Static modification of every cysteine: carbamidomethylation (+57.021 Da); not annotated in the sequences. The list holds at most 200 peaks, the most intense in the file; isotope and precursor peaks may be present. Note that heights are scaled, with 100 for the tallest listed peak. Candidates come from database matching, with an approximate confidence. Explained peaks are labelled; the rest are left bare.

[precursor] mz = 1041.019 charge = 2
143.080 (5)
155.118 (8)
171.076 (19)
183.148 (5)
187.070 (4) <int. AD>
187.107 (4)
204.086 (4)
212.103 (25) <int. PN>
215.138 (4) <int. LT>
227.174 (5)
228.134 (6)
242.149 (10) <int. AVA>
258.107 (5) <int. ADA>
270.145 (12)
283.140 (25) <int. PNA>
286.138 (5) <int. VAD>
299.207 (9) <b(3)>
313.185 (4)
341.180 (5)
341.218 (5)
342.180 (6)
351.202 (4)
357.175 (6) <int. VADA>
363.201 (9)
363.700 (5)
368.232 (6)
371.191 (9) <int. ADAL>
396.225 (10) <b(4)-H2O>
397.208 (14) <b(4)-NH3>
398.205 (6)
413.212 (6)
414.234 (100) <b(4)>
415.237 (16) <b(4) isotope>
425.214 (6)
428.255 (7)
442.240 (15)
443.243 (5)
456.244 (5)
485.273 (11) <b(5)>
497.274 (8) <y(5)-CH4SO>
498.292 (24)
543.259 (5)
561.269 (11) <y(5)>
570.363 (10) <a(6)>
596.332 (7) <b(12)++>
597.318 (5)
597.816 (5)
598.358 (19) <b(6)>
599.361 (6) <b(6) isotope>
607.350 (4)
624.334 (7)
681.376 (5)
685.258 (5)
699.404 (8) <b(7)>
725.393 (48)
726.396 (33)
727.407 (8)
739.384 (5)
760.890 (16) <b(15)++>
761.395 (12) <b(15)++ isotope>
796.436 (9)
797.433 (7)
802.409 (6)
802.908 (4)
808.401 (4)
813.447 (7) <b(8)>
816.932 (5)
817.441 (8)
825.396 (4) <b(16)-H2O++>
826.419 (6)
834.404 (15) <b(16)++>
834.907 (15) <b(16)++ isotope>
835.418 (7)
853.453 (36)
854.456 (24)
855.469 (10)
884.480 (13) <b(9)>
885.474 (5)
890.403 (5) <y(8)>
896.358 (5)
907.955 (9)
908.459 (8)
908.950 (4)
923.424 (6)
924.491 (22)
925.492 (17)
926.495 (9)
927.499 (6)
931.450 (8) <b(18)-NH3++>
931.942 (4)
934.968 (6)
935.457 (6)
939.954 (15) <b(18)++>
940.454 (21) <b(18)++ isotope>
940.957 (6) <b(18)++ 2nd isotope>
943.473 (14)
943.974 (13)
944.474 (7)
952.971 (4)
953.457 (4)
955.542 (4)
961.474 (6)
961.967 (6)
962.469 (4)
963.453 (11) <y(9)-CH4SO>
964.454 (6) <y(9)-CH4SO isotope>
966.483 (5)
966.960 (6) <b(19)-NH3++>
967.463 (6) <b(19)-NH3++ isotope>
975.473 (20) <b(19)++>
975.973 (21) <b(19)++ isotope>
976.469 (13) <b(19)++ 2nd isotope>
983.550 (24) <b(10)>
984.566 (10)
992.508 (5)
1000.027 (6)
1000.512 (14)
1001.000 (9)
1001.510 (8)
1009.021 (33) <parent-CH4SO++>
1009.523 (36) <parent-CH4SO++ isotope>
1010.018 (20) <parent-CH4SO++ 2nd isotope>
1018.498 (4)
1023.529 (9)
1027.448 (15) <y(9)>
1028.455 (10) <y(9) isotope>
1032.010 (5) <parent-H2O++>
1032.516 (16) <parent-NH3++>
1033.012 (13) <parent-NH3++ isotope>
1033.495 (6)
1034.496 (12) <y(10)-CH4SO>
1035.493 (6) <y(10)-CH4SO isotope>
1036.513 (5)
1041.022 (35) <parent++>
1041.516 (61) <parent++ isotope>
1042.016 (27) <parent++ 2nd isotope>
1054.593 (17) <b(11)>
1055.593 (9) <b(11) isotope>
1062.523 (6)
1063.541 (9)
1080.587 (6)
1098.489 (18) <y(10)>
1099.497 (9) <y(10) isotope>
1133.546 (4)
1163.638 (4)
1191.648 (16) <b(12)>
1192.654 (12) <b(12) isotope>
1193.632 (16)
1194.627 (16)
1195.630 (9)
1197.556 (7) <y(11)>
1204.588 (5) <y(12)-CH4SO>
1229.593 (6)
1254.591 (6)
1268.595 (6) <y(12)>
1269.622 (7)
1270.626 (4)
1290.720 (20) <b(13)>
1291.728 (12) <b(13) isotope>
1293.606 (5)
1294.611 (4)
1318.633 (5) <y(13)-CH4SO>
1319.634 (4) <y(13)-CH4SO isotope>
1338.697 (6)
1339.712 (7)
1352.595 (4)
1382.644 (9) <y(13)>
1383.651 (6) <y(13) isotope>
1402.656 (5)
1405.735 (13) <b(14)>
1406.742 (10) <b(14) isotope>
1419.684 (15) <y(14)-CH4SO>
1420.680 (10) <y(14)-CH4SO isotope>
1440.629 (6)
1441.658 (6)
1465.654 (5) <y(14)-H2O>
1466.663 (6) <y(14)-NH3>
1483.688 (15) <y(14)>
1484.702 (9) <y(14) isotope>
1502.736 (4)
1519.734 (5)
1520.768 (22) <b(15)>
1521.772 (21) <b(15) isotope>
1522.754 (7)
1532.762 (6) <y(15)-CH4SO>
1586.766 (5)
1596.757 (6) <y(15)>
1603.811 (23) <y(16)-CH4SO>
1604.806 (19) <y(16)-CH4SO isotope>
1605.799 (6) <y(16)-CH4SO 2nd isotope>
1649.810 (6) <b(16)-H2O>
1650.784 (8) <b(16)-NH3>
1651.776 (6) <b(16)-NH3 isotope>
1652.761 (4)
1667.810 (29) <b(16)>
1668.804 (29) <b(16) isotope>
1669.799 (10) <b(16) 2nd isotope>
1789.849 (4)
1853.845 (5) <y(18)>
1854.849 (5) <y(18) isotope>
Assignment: KVADALTNAVAHVDDM[+15.9949]PNAL [strong]; alternatively KVADALTNAVAHVDDMP[+15.9949]NAL [very weak]
Modified residues: oxidation on M16 | Calculated monoisotopic mass: 2080.0259 Da | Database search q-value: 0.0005 | Protein: Hemoglobin subunit alpha (HBA1, P69905) | Peptide ends: one end was not made by the enzyme | Stretches of unproven order: K1-V2, P17-N18

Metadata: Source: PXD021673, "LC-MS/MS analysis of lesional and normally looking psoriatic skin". The sample was sourced from Homo sapiens. The digestion used trypsin. How were the spectra acquired? On Q Exactive, using HCD.